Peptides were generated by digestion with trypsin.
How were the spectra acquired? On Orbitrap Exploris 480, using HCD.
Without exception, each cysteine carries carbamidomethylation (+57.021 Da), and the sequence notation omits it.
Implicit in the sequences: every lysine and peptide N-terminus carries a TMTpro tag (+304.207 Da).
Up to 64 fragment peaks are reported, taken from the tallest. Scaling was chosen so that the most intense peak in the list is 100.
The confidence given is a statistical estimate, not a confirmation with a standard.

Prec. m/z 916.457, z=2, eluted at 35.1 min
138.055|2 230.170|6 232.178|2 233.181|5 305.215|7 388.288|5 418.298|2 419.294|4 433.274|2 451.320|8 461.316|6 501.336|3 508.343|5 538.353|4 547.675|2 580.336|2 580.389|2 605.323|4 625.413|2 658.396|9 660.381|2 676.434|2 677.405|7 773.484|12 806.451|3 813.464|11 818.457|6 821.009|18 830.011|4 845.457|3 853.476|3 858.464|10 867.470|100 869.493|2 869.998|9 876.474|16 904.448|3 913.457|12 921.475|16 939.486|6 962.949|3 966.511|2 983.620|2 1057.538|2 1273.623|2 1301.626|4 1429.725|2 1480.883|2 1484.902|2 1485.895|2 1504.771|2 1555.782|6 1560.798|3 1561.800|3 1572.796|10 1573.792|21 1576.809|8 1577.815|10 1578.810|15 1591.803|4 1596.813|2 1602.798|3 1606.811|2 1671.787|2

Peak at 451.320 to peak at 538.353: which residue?
Here the gap is 87.033, a match for serine (S) with its residue mass of 87.032.

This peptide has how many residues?
Its length is 10 residues.

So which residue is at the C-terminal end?
Lysine (K).

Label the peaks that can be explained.
451.32: y1 +K | 538.35: y2 +S | 813.46: y5 +SST | 1057.54: y7 +ED | 461.32: b1 +R | 1273.62: y9-H3PO4 | 677.41: b3-H3PO4 | 806.45: b4-H3PO4 | 921.48: b5-H3PO4 | 580.39: a2 | 867.47: precursor-H3PO4 2+ | 305.22: cleaved tag

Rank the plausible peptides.
RFS[Phospho]EDSSTSK (very high, 98%)

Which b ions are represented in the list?
b1.

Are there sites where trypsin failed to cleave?
1 skipped, after R1.

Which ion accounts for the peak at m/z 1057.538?
Ion: y7. m/z: 1057.538. Corresponds to the last 7 residues (EDSSTSK), charge 1+.